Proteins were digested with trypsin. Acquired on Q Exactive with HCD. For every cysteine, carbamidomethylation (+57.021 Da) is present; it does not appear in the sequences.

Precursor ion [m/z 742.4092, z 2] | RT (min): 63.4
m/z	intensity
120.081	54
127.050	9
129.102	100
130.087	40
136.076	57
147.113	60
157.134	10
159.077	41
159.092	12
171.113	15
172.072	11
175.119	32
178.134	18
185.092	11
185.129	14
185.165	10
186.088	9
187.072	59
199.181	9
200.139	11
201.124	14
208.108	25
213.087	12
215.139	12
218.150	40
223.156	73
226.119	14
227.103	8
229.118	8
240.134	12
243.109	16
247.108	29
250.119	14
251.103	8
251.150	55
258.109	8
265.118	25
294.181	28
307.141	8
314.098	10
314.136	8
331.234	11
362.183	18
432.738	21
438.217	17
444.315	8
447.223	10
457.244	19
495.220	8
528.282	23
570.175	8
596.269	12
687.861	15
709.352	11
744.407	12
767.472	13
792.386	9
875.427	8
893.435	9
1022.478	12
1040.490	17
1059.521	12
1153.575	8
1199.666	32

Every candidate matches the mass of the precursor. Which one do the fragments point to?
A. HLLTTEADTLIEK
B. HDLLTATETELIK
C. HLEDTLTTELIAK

Answer: C
b and y ions that find a matching peak: 2 for A, 1 for B and 10 for C.

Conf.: highly likely, 90%
Interpreted peaks:
129.102 → y1-H2O
223.156 → a2
147.113 → y1
251.150 → b2
218.150 → y2
130.087 → y1-NH3
362.183 → b3-H2O
1040.490 → b9
201.124 → y2-NH3
1022.478 → b9-H2O
596.269 → b5
200.139 → y2-H2O
331.234 → y3
709.352 → b6
447.223 → b8-H2O++
792.386 → b7-H2O
893.435 → b8-H2O
495.220 → b4
1153.575 → b10
444.315 → y4